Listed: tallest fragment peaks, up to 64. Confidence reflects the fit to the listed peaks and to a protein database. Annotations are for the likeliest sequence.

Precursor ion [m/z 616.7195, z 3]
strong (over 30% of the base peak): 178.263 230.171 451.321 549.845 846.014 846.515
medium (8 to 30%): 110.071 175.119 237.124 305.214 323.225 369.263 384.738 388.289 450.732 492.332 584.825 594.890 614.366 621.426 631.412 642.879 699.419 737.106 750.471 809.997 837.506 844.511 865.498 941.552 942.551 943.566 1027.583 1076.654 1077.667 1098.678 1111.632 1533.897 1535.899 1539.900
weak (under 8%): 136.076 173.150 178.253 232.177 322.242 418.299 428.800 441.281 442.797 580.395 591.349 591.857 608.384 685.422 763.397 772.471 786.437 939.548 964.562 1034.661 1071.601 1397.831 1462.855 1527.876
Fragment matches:
451.321 y1
621.426 y3
750.471 y4
865.498 y5
964.562 y6
1111.632 y7
369.263 b1++
442.797 b2++
492.332 b3++
1098.678 b4
549.845 b4++
614.366 b5++
642.879 b6++
1397.831 b7
699.419 b7++
305.214 cleaved tag
Sequence: [TMTpro]-K[TMTpro]FVDEGIK[TMTpro]
Assignment confidence: confident, 99%
Next best: -
PTMs: a TMTpro tag on the N-terminus, a TMTpro tag on K1 and a TMTpro tag on K8 | Formula: C67[13C]21H145N13[15N]6O22 | Calculated monoisotopic mass: 1847.1338 Da | Precursor error: +1.5 ppm | Cleavages seen: 7 of 7 | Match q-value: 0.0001 | From protein: DNA polymerase beta (Polb, Q8K409) | Order not shown by the fragments: none

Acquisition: Derived from Mus musculus. Digested with trypsin. For these measurements the instrument was Orbitrap Fusion Lumos and fragmentation was done by HCD.